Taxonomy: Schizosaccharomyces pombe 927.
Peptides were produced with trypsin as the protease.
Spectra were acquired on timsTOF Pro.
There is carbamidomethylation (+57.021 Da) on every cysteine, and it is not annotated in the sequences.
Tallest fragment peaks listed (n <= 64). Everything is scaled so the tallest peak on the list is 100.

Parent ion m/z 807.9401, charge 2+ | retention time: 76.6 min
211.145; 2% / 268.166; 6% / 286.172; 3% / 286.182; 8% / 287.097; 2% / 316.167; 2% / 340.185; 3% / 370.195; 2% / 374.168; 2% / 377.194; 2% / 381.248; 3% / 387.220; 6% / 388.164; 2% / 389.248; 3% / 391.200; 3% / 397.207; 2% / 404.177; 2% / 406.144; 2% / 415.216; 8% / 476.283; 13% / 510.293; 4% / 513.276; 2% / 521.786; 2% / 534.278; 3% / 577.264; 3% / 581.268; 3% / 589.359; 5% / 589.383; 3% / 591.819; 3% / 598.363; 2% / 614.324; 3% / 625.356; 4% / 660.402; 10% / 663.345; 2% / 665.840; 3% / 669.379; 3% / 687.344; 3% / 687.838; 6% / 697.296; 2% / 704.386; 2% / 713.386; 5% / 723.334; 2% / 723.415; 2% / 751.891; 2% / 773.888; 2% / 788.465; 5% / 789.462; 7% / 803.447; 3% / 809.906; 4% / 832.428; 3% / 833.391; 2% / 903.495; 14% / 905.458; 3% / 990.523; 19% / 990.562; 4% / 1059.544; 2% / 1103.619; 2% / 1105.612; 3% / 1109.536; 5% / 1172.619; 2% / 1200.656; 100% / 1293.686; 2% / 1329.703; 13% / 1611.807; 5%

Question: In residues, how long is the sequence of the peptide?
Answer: It has 15 residues.

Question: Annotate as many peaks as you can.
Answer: 211.145 = int. PL | 268.166 = b3-H2O | 286.172 = b3 | 340.185 = int. IEP | 389.248 = y3 | 397.207 = b4-H2O | 415.216 = b4 | 476.283 = y4 | 589.359 = y5 | 591.819 = y11-H2O^2 | 625.356 = b6 | 660.402 = y6 | 713.386 = y13-NH3^2 | 788.465 = y7 | 903.495 = y8 | 990.523 = y9 | 1103.619 = y10 | 1200.656 = y11 | 1329.703 = y12

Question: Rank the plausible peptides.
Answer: ATIEPLSDQALSTLR - confident, 99%

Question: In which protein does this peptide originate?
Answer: ATP-dependent RNA helicase mss116, mitochondrial (mss116, O13622), residues 416 to 430.

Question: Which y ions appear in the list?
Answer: y3, y4, y5, y6, y7, y8, y9, y10, y11 and y12.